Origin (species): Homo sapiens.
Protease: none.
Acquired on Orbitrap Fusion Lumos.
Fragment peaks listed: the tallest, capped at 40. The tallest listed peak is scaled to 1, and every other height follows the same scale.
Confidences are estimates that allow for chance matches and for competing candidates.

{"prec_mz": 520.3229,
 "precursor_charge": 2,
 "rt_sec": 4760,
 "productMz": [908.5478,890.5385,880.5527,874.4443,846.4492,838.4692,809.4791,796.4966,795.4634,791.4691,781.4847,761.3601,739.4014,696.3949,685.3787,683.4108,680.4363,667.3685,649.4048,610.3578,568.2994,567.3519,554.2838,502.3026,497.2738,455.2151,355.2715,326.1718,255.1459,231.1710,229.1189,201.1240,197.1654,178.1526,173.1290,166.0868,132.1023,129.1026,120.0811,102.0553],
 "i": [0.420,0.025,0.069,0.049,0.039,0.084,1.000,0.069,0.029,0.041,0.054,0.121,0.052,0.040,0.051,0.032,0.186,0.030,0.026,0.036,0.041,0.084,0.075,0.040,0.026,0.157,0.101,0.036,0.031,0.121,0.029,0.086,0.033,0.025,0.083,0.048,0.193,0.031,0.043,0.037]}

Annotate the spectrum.
- E immonium, 102.06
- y1, 132.10
- internal-DL-CO, 201.12
- internal-DL, 229.12
- y2, 231.17
- internal-LPD, 326.17
- b3, 355.27
- internal-PDLE, 455.22
- internal-PDLEV, 554.28
- b5, 567.35
- y6-H2O, 667.37
- b6, 680.44
- y6, 685.38
- a7, 781.48
- b7-H2O, 791.47
- b7, 809.48
- a8, 880.55
- b8-H2O, 890.54
- b8, 908.55

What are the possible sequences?
KLLPDLEVL
P(correct): 90%
Competing matches: LIKPEDIVL, 5%
The fragments do not clearly separate these candidates.